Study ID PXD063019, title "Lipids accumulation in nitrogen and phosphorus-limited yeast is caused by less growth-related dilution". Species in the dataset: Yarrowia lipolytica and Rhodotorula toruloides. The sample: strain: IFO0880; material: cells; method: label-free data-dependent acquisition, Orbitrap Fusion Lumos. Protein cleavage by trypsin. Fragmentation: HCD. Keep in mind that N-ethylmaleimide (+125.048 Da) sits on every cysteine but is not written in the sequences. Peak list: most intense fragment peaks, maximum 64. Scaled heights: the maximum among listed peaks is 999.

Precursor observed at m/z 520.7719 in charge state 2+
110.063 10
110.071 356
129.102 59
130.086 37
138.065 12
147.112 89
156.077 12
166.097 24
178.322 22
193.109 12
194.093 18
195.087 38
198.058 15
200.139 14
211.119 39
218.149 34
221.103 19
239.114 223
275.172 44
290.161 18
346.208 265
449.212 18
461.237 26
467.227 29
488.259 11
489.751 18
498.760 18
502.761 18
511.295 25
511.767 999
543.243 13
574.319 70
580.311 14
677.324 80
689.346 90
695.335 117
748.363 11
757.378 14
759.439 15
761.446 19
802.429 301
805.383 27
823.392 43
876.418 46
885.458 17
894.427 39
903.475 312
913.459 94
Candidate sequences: {"HTIDLDAGAK": "almost certain"}
Modified residues: none; Calculated mass: 1039.5298 Da; Precursor error: -0.6 ppm; Explained intensity: 88%; Observed mass: 1039.529 Da; Termini: one end was not made by the enzyme; Order not fixed by the main ion series: none
Ion assignments:
110.063 10 none
110.071 356 imm(H)
129.102 59 y1-H2O
130.086 37 y1-NH3
138.065 12 none
147.112 89 y1
156.077 12 none
166.097 24 none
178.322 22 none
193.109 12 none
194.093 18 none
195.087 38 none
198.058 15 none
200.139 14 y2-H2O
211.119 39 a2
218.149 34 y2
221.103 19 b2-H2O
239.114 223 b2
275.172 44 y3
290.161 18 none
346.208 265 y4
449.212 18 b4-H2O
461.237 26 y5
467.227 29 b4
488.259 11 none
489.751 18 none
498.760 18 none
502.761 18 none
511.295 25 none
511.767 999 prec-H2O++
543.243 13 none
574.319 70 y6
580.311 14 b5
677.324 80 b6-H2O
689.346 90 y7
695.335 117 b6
748.363 11 b7-H2O
757.378 14 none
759.439 15 none
761.446 19 none
802.429 301 y8
805.383 27 b8-H2O
823.392 43 b8
876.418 46 b9-H2O
885.458 17 none
894.427 39 b9
903.475 312 y9
913.459 94 none